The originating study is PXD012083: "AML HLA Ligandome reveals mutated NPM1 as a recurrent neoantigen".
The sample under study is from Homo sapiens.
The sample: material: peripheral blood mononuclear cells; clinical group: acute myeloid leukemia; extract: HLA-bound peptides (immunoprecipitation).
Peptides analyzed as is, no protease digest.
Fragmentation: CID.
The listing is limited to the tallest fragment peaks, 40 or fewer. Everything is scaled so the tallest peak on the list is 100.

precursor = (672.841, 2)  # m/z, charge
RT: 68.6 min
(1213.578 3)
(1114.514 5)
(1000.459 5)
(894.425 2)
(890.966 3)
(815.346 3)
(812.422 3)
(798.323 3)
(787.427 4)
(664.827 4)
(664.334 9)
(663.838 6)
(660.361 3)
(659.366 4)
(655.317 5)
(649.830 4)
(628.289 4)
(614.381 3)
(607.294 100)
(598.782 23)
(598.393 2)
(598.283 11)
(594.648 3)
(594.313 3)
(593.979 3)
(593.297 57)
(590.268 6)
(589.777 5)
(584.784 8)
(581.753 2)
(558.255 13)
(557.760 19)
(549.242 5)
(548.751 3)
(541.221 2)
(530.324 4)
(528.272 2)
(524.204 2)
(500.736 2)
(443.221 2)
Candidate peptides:
#1 SDNQLQEGKNVI (99%)
Molecular formula: C55H93N17O22
Intensity explained: 65%
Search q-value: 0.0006
Species: Homo sapiens
Observed mass: 1343.667 Da
Interpreted peaks: [(443.221, "int. QEGK"), (500.736, "b(9)(2+)"), (530.324, "y(5)"), (541.221, "b(5)-NH3"), (548.751, "b(10)-H2O(2+)"), (549.242, "b(10)-NH3(2+)"), (557.760, "b(10)(2+)"), (558.255, "b(5)"), (598.283, "b(11)-H2O(2+)"), (598.782, "b(11)-NH3(2+)"), (607.294, "b(11)(2+)"), (659.366, "y(6)"), (663.838, "precursor-H2O(2+)"), (664.334, "precursor-NH3(2+)"), (787.427, "y(7)"), (798.323, "b(7)-NH3"), (815.346, "b(7)"), (1000.459, "b(9)"), (1114.514, "b(10)"), (1213.578, "b(11)")]